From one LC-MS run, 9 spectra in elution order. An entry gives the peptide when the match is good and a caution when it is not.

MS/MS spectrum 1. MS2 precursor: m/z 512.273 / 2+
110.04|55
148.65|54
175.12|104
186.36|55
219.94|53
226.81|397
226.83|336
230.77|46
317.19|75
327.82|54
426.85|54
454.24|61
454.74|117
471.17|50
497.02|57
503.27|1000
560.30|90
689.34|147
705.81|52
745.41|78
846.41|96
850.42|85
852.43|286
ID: no peptide assigned
Measured neutral mass: 1022.531 Da

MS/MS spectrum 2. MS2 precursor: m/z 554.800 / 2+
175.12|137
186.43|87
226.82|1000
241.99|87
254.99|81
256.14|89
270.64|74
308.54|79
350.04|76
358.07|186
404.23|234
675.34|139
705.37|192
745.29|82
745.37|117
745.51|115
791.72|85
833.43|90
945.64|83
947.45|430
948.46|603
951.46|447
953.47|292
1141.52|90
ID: [TMTpro]-EAAEAGTR
P(correct): 80%
Measured neutral mass: 1107.585 Da
Explained peaks: 404.23 y4, 705.37 b4, 675.34 y7, 175.12 y1, 833.43 b6

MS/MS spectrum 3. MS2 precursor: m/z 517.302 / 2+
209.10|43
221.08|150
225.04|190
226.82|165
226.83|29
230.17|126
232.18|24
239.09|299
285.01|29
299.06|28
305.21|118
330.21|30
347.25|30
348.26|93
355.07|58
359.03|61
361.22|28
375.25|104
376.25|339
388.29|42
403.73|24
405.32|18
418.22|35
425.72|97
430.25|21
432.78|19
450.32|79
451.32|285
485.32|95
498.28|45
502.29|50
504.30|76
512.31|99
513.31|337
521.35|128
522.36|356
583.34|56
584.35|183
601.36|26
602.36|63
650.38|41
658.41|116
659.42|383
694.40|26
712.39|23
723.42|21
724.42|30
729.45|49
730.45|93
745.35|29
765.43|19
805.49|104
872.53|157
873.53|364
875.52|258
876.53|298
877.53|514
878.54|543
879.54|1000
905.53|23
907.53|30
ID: unidentified
Measured neutral mass: 1032.589 Da

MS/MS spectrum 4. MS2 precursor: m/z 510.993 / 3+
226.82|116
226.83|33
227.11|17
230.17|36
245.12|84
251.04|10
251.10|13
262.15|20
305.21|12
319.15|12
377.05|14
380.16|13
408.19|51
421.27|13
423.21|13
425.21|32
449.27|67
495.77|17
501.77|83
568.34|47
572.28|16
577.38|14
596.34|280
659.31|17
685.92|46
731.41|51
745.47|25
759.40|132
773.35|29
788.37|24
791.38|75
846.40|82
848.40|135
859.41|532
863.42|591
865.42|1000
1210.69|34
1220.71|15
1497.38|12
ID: unknown
Measured neutral mass: 1529.957 Da

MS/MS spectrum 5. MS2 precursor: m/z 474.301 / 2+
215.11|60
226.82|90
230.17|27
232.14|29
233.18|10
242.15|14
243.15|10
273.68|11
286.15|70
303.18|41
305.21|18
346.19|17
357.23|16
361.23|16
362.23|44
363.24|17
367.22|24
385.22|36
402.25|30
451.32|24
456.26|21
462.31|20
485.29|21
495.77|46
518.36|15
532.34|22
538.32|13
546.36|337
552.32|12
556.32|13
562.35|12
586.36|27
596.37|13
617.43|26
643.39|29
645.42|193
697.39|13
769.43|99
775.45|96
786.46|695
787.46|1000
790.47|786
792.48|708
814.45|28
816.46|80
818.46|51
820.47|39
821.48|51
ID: [TMTpro]-GLAVAGR
P(correct): 50%
Measured neutral mass: 946.587 Da
Explained peaks: 546.36 b3, 645.42 b4, 286.15 y3-17, 215.11 y2-17, 362.23 b1, 303.18 y3, 385.22 y4-17, 402.25 y4, 232.14 y2, 586.36 y6, 617.43 a4, 456.26 y5-17, 305.21 whole tag, 518.36 a3

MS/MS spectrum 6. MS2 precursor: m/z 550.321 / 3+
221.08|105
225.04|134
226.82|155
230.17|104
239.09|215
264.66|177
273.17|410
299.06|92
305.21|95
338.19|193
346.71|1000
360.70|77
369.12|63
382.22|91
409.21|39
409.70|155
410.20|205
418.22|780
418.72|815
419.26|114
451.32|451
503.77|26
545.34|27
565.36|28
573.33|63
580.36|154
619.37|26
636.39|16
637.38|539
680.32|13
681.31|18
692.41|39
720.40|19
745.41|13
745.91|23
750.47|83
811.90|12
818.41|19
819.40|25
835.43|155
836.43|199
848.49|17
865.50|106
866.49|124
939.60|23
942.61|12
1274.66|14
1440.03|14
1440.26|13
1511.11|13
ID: unknown
Measured neutral mass: 1647.941 Da

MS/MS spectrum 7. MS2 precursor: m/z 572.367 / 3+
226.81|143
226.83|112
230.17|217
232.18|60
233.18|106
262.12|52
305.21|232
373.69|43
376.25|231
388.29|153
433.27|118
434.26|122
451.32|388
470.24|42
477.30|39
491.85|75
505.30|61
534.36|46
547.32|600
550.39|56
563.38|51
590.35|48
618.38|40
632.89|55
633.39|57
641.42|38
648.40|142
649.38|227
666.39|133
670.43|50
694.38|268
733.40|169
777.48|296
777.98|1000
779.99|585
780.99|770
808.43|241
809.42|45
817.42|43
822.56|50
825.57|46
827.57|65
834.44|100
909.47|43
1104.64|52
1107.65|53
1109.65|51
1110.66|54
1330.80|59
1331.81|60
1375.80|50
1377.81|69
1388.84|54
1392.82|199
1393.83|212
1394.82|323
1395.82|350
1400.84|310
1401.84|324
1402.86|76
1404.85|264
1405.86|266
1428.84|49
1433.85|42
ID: [TMTpro]-EALDK[TMTpro]VK[TMTpro]
P(correct): 90%
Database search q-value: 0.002
Measured neutral mass: 1714.079 Da
Explained peaks: 451.32 y1, 305.21 whole tag, 733.40 b4, 434.26 b1, 491.85 y3(2+), 505.30 b2, 633.39 b6(2+)+i, 550.39 y2, 632.89 b6(2+), 618.38 b3, 477.30 a2, 641.42 y6(2+)

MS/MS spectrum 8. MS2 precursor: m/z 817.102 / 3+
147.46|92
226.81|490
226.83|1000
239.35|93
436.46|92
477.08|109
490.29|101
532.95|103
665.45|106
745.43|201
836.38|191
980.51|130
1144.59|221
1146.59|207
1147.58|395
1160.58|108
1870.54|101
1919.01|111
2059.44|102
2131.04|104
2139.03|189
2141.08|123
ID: no confident match
Measured neutral mass: 2448.284 Da

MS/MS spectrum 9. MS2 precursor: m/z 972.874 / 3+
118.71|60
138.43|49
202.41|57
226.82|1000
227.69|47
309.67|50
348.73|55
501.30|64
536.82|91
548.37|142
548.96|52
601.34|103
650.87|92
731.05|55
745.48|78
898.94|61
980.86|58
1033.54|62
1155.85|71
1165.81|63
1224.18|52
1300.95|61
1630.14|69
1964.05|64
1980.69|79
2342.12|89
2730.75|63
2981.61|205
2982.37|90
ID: [TMTpro]-LQDLLNAEVILVEEPDSDAPK[TMTpro]
P(correct): 60%
Measured neutral mass: 2915.600 Da
Explained peaks: 548.37 y2, 1033.54 y7

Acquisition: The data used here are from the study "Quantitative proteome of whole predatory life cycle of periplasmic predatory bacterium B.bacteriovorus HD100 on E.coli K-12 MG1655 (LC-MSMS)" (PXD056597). The sample analysed here came from Bdellovibrio bacteriovorus HD100. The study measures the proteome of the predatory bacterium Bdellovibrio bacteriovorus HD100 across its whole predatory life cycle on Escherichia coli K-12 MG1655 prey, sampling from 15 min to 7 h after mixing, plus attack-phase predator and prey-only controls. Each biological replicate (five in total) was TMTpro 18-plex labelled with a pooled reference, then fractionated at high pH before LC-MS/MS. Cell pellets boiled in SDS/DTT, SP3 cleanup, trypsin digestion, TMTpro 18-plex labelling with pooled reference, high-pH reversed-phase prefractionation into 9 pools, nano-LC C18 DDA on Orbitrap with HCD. The sample: strain: HD100 and K-12 MG1655; material: cell pellet; genotype: wild type; medium: Ca/HEPES buffer. The sample was digested using trypsin. MS used: Orbitrap Fusion Lumos.